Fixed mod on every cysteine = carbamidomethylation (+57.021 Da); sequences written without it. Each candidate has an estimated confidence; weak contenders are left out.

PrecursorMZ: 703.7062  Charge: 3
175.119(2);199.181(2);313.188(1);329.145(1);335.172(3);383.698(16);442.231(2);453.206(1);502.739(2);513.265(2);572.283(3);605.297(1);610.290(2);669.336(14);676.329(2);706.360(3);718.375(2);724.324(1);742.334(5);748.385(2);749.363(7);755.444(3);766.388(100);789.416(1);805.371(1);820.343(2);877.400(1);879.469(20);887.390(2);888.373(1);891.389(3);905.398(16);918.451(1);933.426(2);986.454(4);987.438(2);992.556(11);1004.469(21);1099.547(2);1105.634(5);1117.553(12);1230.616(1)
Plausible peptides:
* IAQEAGGDYVLLLPPSYFR: 0.99
PTMs: none
Chemical formula: C99H149N23O28
Calculated monoisotopic mass: 2108.0942 Da
Intensity explained: 89%
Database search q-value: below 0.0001
Protein: Dihydrodipicolinate synthase (SMACR_06596, A0A8S8ZZ58)
Order not shown by the fragments: I1-Q3, G6-D8, S16-F18
Labelled peaks: 175.119: y1, 572.283: y4, 669.336: y5, 335.172: y5++, 766.388: y6, 383.698: y6++, 879.469: y7, 992.556: y8, 1105.634: y9, 313.188: b3, 442.231: b4, 513.265: b5, 742.334: b8, 905.398: b9, 1004.469: b10, 1117.553: b11, 748.385: y6-H2O, 749.363: y6-NH3, 724.324: b8-H2O, 887.390: b9-H2O, 888.373: b9-NH3, 986.454: b10-H2O, 987.438: b10-NH3, 1099.547: b11-H2O, 877.400: a9, 329.145: internal AQE

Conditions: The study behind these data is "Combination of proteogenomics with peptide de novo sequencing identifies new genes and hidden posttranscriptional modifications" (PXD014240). The sample originates from Sordaria macrospora. The sample: strain: R19027 (wild type); genotype: wild type; genome: PRJNA391581; material: mycelium; time: 7 days; medium: BMM liquid medium; method: trypsin digestion, pH 8. enzyme=trypsin.